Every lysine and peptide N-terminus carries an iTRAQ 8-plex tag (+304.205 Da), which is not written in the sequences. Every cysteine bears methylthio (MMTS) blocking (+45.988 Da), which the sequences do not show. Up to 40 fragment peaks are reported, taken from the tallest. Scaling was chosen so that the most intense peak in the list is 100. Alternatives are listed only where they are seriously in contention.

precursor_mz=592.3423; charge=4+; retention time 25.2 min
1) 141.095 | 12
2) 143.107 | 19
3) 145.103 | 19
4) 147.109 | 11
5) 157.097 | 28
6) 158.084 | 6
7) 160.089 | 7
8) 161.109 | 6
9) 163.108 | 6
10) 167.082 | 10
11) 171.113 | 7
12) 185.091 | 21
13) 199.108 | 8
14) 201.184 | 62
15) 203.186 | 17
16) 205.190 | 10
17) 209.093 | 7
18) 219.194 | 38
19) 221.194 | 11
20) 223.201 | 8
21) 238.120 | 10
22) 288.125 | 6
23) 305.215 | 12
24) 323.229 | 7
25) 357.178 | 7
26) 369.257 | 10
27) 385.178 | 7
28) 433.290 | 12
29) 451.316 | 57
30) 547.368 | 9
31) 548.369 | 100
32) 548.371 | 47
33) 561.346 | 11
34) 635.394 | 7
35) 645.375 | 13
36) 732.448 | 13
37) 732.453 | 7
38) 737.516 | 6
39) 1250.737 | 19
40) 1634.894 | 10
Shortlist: {"KQQQEPTGEPSPK": "near certain, 99%"}
Modified residues: only the fixed ones | Theoretical neutral mass: 2365.3370 Da | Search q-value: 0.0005 | Source protein: High mobility group protein HMGI-C (HMGA2, P52926) | Neutral mass: 2365.340 Da
Matched peaks: 451.316 y1, 548.371 y2, 635.394 y3, 732.453 y4, 737.516 b1, 369.257 b1(2+), 433.290 b2(2+), 561.346 b4(2+), 1250.737 b5, 1634.894 b9

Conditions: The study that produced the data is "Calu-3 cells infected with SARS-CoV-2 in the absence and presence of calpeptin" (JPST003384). This one is from Homo sapiens. Experimental condition: strain: Calu-3; material: cells. Protein digestion was performed with trypsin. Note that the instrument was TripleTOF 5600.